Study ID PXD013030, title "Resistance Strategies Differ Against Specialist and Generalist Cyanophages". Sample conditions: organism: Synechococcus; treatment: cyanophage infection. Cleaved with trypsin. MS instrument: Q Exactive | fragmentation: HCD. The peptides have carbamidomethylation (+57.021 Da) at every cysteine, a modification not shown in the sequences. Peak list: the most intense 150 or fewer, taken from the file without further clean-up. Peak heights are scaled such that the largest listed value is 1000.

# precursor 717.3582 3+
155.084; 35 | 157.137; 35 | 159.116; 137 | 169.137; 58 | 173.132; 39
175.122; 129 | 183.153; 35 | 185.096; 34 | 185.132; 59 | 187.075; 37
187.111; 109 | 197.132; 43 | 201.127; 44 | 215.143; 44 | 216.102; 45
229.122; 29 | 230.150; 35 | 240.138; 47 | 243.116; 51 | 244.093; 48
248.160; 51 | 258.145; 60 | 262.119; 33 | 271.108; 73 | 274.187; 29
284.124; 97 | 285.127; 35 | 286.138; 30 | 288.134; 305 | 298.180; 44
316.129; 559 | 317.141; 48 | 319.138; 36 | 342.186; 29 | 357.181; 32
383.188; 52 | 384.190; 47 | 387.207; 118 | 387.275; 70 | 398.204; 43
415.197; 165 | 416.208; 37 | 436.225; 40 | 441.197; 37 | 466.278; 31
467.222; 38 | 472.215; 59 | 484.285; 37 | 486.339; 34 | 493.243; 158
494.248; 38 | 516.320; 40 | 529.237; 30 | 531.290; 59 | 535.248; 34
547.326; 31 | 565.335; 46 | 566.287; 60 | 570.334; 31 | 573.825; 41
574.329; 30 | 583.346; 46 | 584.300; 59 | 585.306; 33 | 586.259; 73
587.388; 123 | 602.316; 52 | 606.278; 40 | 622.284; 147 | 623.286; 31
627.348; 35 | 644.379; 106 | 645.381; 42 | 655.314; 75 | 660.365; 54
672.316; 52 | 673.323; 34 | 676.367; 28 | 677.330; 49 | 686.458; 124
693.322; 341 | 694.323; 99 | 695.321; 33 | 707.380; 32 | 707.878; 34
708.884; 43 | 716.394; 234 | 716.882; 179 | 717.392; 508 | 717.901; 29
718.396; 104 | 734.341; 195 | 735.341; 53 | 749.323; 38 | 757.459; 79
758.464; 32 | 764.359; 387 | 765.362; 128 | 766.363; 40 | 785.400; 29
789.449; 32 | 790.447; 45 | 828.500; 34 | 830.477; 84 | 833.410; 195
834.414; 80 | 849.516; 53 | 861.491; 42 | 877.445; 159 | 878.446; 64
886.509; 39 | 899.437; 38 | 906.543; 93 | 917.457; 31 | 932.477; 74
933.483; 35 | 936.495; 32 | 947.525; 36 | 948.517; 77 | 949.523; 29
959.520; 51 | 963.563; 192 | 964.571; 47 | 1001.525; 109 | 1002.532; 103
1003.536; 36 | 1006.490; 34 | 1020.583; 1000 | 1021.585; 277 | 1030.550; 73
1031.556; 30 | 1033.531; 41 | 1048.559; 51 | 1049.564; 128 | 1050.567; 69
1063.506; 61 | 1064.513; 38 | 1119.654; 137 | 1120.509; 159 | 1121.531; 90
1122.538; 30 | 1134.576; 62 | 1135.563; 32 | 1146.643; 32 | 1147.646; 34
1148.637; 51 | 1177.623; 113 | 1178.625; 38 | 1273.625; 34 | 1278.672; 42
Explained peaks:
| m/z | ion |
|---|---|
| 230.150 | y2-H2O |
| 244.093 | int GGE |
| 248.160 | y2 |
| 258.145 | int SLG |
| 436.225 | y4 |
| 493.243 | y5 |
| 494.248 | y5 isotope |
| 584.300 | b6-H2O |
| 585.306 | b6-H2O isotope |
| 602.316 | b6 |
| 622.284 | y6 |
| 623.286 | y6 isotope |
| 693.322 | y7 |
| 694.323 | y7 isotope |
| 695.321 | y7 2nd isotope |
| 764.359 | y8 |
| 765.362 | y8 isotope |
| 766.363 | y8 2nd isotope |
| 877.445 | y9 |
| 878.446 | y9 isotope |
| 899.437 | b9-H2O |
| 917.457 | b9 |
| 1006.490 | y10 |
| 1030.550 | b10 |
| 1031.556 | b10 isotope |
| 1063.506 | y11 |
| 1064.513 | y11 isotope |
| 1273.625 | b13 |
Rank 1: SVSQTVLDSLGGELAAEGGMTK, probability 99%
Formula: C89H152N24O35S
Calculated mass: 2149.0573 Da
Backbone bonds with an ion: 12 of 21
Observed mass: 2149.053 Da
Order taken from the database: S1-V6, L7-S9, G19-M20, T21-K22